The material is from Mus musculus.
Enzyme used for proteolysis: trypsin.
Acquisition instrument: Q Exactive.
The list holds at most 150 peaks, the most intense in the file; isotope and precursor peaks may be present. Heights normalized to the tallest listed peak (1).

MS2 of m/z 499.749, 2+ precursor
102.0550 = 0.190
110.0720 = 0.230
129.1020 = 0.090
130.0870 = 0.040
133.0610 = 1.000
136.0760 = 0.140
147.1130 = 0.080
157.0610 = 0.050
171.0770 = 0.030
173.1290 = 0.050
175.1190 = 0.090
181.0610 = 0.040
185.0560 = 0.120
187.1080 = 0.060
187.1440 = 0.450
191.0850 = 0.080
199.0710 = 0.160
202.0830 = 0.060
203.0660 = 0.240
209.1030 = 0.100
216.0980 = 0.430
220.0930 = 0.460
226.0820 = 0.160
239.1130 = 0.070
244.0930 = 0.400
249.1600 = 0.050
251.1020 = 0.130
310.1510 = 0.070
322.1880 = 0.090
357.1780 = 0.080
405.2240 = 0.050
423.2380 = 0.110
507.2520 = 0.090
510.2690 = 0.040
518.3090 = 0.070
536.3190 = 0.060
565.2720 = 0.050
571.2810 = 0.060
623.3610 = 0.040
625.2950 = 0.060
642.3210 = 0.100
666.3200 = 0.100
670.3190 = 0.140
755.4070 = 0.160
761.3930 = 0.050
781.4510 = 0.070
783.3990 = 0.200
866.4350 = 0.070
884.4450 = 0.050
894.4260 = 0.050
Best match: NELAHTLSN - 99%
Calculated mass: 997.4829 Da | Explained intensity: 64% | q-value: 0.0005 | Protein match: A-kinase anchor protein SPHKAP (Sphkap, Q6NSW3) | Residues: 665-673 | Organism: Mus musculus | Cleavage: one end was not made by the enzyme | Residues whose order the peaks leave open: none
Ions assigned:
* 102.06 = imm(E)
* 110.07 = imm(H)
* 133.06 = y1
* 202.08 = y2-H2O
* 203.07 = y2-NH3
* 209.10 = int. AH
* 216.10 = a2
* 220.09 = y2
* 226.08 = b2-H2O
* 239.11 = int. HT
* 244.09 = b2
* 310.15 = int. AHT
* 322.19 = int. LAH
* 357.18 = b3
* 423.24 = int. LAHT
* 565.27 = b5
* 571.28 = y5
* 625.30 = y6-NH3
* 642.32 = y6
* 666.32 = b6
* 755.41 = y7
* 761.39 = b7-H2O
* 866.44 = b8
* 884.45 = y8